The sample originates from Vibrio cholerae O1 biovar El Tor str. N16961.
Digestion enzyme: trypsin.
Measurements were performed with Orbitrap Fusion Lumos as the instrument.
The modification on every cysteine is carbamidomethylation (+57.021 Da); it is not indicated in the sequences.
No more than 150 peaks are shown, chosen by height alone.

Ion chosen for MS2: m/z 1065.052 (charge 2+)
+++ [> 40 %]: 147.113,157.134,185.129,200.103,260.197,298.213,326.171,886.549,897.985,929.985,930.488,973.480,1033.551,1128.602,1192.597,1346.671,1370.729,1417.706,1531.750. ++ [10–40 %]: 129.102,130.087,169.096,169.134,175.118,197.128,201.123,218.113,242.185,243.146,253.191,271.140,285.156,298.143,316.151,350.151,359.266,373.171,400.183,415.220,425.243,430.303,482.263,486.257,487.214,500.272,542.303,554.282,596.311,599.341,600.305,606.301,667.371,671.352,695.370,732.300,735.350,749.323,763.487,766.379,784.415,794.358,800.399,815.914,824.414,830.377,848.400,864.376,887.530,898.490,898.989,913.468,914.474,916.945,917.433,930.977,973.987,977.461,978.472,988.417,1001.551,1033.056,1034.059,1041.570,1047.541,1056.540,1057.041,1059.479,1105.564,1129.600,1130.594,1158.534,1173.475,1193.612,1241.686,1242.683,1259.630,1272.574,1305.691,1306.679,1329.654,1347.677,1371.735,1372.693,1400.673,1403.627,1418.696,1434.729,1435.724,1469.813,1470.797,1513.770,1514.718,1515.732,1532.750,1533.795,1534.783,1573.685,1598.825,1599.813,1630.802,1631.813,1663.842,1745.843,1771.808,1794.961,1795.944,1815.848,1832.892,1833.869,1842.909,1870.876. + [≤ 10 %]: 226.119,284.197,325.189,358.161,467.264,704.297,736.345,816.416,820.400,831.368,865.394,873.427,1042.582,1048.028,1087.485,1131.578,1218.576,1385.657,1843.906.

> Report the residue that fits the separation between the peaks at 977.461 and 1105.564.
The separation is 128.103, consistent with lysine (K) at residue mass 128.095.

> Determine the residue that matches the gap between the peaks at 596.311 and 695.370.
The peaks are 99.059 apart, matching valine (V) with residue mass 99.068.

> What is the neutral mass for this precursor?
The neutral mass is 2128.089 Da, from (m/z − 1.00728) × 2.

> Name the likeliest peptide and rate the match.
AAGAPVEVEISKLEEGQM[Oxidation]VR
Confidence: confident
Alternative assignments: none found

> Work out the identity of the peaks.
y1: 175.118
b3: 200.103
a4: 243.146
b4: 271.140
b6: 467.264
y5-64: 542.303
b7: 596.311
y5: 606.301
b8: 695.370
y6: 735.350
b9: 824.414
y7: 864.376
y16-64^2: 897.985
y16-64^2 iso1: 898.490
y16-64^2 iso2: 898.989
y8-64: 913.468
y8-64 iso1: 914.474
y16^2: 929.985
y16^2 iso1: 930.488
y8: 977.461
y8 iso1: 978.472
precursor-64^2: 1033.056
precursor-64^2 iso1: 1033.551
precursor-64^2 iso2: 1034.059
y9-64: 1041.570
y9-64 iso1: 1042.582
precursor-17^2: 1056.540
precursor-17^2 iso1: 1057.041
y9: 1105.564
y10-64: 1128.602
y10-64 iso1: 1129.600
y10: 1192.597
y11-64: 1241.686
y11-64 iso1: 1242.683
y11: 1305.691
y12-64: 1370.729
y12-64 iso1: 1371.735
y12-17: 1417.706
y12: 1434.729
y12 iso1: 1435.724
y13: 1533.795
y16-64: 1794.961

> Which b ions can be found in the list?
b3, b4, b6, b7, b8 and b9.

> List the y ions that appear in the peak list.
y1, y5, y6, y7, y8, y9, y10, y11, y12, y13 and y16.

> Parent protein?
Ubiquinol-cytochrome c reductase iron-sulfur subunit (VC_0573, Q9KUE8), residues 45 to 64.

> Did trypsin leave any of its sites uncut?
1, namely after K12.